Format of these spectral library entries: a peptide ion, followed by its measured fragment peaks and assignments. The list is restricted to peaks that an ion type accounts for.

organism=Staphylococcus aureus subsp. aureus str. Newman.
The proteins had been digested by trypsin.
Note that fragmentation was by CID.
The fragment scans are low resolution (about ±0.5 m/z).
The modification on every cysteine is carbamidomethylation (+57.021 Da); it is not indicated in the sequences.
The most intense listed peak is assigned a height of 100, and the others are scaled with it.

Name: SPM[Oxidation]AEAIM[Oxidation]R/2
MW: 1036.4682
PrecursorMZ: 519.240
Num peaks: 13
322.21 2 y2
403.38 3 b4
427.26 12 y7²⁺
435.33 4 y3
475.81 14 y8²⁺
506.52 13 y4
510.35 100 prec-H2O²⁺
532.32 2 b5
603.39 3 b6
635.43 10 y5
636.50 2 y5 M+1
706.46 12 y6
853.51 7 y7
Estimated probability: 0.99